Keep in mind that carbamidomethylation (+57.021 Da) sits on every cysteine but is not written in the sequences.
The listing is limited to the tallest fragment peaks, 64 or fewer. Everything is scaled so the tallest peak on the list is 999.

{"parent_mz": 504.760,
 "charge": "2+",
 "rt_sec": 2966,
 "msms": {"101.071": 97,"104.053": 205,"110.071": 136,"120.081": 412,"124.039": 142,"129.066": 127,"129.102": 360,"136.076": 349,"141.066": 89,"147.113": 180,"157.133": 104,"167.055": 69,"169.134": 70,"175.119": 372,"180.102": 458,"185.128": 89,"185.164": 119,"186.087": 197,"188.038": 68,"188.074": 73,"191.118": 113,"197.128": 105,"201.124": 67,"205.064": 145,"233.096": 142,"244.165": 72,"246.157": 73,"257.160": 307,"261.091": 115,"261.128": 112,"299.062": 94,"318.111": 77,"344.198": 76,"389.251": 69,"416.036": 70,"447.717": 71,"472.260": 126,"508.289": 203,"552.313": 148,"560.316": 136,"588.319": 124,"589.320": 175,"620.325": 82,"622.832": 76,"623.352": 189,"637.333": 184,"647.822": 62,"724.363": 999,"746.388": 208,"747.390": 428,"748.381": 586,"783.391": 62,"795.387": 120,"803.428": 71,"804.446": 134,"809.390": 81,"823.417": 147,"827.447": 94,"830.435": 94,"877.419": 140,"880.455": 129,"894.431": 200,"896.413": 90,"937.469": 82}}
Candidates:
  AGGVSEGLYR (leaning, 65%)
  AGGVSEGIYR (doubtful, 35%)
Leucine and isoleucine cannot be told apart here.
Precursor neutral mass: 1007.505 Da
Fragment assignments, taking the likeliest candidate:
101.071 → a2
129.066 → b2
136.076 → imm(Y)
175.119 → y1
186.087 → b3
508.289 → y4
637.333 → y5
724.363 → y6
880.455 → y8
937.469 → y9

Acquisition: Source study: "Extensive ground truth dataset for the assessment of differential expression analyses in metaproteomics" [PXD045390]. The protein sample was treated with trypsin for digestion. Fragment spectra were generated by HCD and measured on Orbitrap Exploris 480.